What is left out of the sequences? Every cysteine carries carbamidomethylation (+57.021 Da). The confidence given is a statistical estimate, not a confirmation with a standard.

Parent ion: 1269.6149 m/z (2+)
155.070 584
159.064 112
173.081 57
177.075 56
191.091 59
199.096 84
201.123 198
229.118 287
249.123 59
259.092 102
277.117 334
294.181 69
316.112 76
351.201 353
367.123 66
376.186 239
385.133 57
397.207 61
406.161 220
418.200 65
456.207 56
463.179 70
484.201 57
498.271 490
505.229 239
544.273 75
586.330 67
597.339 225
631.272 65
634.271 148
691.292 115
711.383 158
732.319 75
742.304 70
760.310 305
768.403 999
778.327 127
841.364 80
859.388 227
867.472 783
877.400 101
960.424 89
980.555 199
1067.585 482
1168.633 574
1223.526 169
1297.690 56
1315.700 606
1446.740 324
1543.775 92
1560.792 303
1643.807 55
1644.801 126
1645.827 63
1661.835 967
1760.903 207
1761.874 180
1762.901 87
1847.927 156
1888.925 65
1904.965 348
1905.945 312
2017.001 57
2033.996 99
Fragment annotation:
a2	201.123
b2	229.118
int(FT)	249.123
int(EE)	259.092
int(FE)	277.117
y2	294.181
int(EEG)	316.112
y3	351.201
b3	376.186
int(FEE)	406.161
int(FEEG)	463.179
y4	498.271
b4	505.229
y5	597.339
b5	634.271
b6	691.292
y6	711.383
b7-H2O	760.310
y7	768.403
b7	778.327
b8-H2O	859.388
y8	867.472
b8	877.400
b9-H2O	960.424
y9	980.555
y10	1067.585
y11	1168.633
b11	1223.526
y12-H2O	1297.690
y12	1315.700
y13	1446.740
y14-NH3	1543.775
y14	1560.792
y15-H2O	1643.807
y15-NH3	1644.801
y15	1661.835
y16	1760.903
y17	1847.927
y18	1904.965
y19	2033.996
Best candidate: DLFEEGSVTNMFTSIVGNVFGFK - 99%
PTMs: none
Elemental formula: C116H172N26O36S
Monoisotopic mass: 2537.2148 Da
Error: +0.2 ppm
Intensity explained: 81%
Bonds covered: 20 of 22
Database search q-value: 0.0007
Observed mass: 2537.215 Da
Peptide ends: one end was not made by the enzyme
Order not shown by the fragments: D1-L2, F22-K23

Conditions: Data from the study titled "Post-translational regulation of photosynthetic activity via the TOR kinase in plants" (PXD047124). Material from Nicotiana benthamiana was analysed. Sample conditions: material: leaf; treatment: AZD-8055 (TOR inhibitor); dose: 10 µM. Protease: trypsin. Fragmentation by HCD; spectra measured on Q Exactive.